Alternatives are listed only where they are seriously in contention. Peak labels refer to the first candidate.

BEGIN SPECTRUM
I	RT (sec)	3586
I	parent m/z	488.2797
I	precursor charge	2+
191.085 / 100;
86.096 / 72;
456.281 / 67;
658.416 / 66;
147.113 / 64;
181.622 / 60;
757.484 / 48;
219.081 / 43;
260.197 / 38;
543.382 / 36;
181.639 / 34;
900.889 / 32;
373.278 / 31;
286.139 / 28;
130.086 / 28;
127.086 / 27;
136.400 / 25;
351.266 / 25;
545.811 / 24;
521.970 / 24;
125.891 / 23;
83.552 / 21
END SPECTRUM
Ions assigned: immonium L/I at 86.10, y1-NH3+ at 130.09, y1+ at 147.11, a2+ at 191.09, b2+ at 219.08, y2+ at 260.20, AVD internal at 286.14, y3+ at 373.28, parent-CH4SO++ at 456.28, y5+ at 543.38, y6+ at 658.42, y7+ at 757.48
Call: M[Oxidation]AVDGLILK
Match confidence: 99%
Chemical formula: C43H78N10O13S
Explained intensity: 68%
Bond coverage: 6 of 8
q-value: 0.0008
Precursor neutral mass: 974.545 Da
Residues whose order the peaks leave open: M1-A2, G5-L6

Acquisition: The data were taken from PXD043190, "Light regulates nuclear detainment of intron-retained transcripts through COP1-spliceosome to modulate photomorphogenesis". Derived from Arabidopsis thaliana. Sample conditions: genotype: DCS2 overexpression (YFP tag); treatment: immunoprecipitation bait DCS2 (YFP tag). The protease here was trypsin. Spectra from Orbitrap Fusion, fragmentation method HCD.